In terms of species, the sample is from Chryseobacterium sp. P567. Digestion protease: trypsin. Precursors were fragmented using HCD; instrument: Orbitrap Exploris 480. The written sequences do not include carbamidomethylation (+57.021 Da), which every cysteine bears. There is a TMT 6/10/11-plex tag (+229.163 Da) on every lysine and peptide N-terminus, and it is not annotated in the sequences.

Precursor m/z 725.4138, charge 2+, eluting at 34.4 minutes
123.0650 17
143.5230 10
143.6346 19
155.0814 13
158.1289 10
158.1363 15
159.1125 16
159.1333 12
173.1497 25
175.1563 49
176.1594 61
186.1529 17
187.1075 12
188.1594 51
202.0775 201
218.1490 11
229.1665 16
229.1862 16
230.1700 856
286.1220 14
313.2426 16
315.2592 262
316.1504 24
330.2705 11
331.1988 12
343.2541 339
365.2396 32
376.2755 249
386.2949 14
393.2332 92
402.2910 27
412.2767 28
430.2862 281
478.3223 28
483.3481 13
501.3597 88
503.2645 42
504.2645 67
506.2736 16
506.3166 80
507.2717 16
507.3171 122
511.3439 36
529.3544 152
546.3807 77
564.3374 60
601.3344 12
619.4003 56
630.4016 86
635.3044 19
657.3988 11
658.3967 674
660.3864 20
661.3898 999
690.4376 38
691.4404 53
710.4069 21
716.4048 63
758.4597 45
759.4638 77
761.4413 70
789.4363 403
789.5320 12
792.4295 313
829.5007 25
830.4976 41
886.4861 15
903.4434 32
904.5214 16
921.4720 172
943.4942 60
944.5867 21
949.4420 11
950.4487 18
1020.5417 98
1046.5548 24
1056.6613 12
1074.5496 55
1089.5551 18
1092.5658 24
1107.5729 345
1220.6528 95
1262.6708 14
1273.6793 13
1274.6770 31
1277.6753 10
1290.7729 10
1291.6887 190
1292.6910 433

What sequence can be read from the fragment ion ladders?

Charge 2+ and m/z 725.4138 put the neutral mass of the precursor at 1448.813 Da.

y series (read from the C-terminus; start 19.018, water plus a proton):
y1 376.2755: +357.2577 = K(+229.16)
y2 507.3171: +131.0416 = M
y3 564.3374: +57.0203 = G
y4 661.3898: +97.0524 = P
y5 792.4295: +131.0397 = M
y6 921.4720: +129.0425 = E
y7 1020.5417: +99.0697 = V
y8 1107.5729: +87.0312 = S
The whole peptide (MH+) lies 342.25 above the last y ion, matching L/I with the terminal +229.16

b ladder (N-terminus first), start = proton (1.007):
b1 343.2541: +342.2468 = L/I with the terminal +229.16
b2 430.2862: +87.0321 = S
b3 529.3544: +99.0682 = V
b4 658.3967: +129.0423 = E
b5 789.4363: +131.0396 = M
b6 886.4861: +97.0498 = P
b8 1074.5496: +188.0635 = a mass that would fit G + M, or S + T
From the end of the b ladder to the whole peptide (MH+, less water): 357.26 = K(+229.16)

We match the spectrum to ISVEMPGMK, calculated mass 1448.814 Da. Note that the steps do not separate L from I.

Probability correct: 0.99
Annotated peaks: y4 = 661.3898, intact tag = 230.1700, b4 = 658.3967, b5 = 789.4363, y8 = 1107.5729, b1 = 343.2541, y5 = 792.4295, b2 = 430.2862, a1 = 315.2592, y1 = 376.2755, y6 = 921.4720, b3 = 529.3544, y2 = 507.3171, y7 = 1020.5417, a3 = 501.3597, a4 = 630.4016, a5 = 761.4413, precursor-H2O²⁺ = 716.4048, y3 = 564.3374, b8 = 1074.5496, b3-H2O = 511.3439, b2-H2O = 412.2767, a2 = 402.2910, a8 = 1046.5548, internal-SVE = 316.1504, y8-H2O = 1089.5551, internal-SV-CO = 159.1125, b6 = 886.4861, internal-MPG = 286.1220, internal-PG = 155.0814, y4²⁺ = 331.1988, internal-SV = 187.1075